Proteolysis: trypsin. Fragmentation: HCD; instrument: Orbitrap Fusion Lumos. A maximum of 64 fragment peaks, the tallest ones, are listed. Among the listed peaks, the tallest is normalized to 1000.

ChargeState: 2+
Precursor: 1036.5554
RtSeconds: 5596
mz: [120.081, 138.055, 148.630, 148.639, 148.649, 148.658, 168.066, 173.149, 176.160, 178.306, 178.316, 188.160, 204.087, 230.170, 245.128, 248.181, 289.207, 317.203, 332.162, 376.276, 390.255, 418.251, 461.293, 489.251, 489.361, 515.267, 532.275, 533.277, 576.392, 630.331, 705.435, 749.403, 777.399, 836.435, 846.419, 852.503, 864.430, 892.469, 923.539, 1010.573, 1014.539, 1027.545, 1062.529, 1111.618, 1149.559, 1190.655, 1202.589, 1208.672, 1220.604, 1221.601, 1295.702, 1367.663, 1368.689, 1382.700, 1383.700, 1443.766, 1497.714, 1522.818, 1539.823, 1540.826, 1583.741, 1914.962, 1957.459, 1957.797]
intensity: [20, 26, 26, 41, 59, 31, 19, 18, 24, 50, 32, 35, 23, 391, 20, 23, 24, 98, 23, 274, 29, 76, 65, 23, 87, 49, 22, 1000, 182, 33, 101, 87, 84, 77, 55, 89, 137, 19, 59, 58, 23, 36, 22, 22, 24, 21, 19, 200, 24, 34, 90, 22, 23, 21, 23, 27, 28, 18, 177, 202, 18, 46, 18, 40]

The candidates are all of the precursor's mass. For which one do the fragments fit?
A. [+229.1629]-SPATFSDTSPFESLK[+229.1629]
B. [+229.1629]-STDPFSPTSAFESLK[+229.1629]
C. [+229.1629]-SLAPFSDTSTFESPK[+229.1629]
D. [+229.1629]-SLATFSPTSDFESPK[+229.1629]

[+229.1629]-STDPFSPTSAFESLK[+229.1629], option B.

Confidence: confident, 99%
What each peak is:
* 376.276 = y1
* 489.361 = y2
* 576.392 = y3
* 705.435 = y4
* 852.503 = y5
* 923.539 = y6
* 1010.573 = y7
* 1111.618 = y8
* 1208.672 = y9
* 1295.702 = y10
* 1539.823 = y12
* 317.203 = b1
* 418.251 = b2
* 533.277 = b3
* 630.331 = b4
* 777.399 = b5
* 864.430 = b6
* 1062.529 = b8
* 1149.559 = b9
* 1220.604 = b10
* 1367.663 = b11
* 1583.741 = b13
* 1190.655 = y9-18
* 515.267 = b3-18
* 846.419 = b6-18
* 1202.589 = b10-18
* 289.207 = a1
* 390.255 = a2
* 749.403 = a5
* 836.435 = a6
* 1027.545 = precursor-18^2+
* 245.128 = int(PF)
* 332.162 = int(PFS)
* 120.081 = Imm-F
* 230.170 = intact tag
* 1221.601 = b10 isotope
* 1540.826 = y12 isotope